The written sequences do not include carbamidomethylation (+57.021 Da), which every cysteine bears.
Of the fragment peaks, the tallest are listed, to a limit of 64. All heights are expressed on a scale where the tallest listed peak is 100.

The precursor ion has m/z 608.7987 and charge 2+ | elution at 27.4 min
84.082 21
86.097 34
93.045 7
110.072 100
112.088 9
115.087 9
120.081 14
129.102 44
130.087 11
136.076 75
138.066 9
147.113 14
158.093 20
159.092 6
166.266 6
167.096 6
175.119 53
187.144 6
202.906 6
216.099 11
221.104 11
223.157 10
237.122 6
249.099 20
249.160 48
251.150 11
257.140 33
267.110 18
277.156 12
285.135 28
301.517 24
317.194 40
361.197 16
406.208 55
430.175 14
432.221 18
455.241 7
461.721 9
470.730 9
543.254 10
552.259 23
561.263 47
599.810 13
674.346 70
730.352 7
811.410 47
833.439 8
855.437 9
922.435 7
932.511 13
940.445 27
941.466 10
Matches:
1) LYEHLEDAAR (0.90)
Molecular formula: C53H81N15O18 | Precursor mass error: -4.6 ppm | Intensity explained: 69% | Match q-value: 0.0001
Assigned peaks: 86.10 is imm. L/I; 110.07 is imm. H; 112.09 is imm. R-NH3; 136.08 is imm. Y; 158.09 is y1-NH3; 175.12 is y1; 223.16 is int(HL-CO); 249.10 is int(EH-H2O); 249.16 is a2; 251.15 is int(HL); 267.11 is int(EH); 277.16 is b2; 317.19 is y3; 406.21 is y7++; 430.18 is int(YEH); 432.22 is y4; 461.72 is y8-H2O++; 470.73 is y8++; 543.25 is b4; 552.26 is y9++; 561.26 is y5; 674.35 is y6; 811.41 is y7; 922.44 is y8-H2O; 940.45 is y8

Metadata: Taxon: Streptomyces peucetius subsp. caesius. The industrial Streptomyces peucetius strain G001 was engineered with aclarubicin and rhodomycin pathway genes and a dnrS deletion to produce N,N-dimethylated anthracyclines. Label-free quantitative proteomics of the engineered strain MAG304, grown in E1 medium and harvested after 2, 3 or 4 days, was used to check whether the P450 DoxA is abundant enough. Proteolytic enzyme: trypsin. Tandem mass spectra were obtained on Q Exactive HF by means of HCD fragmentation.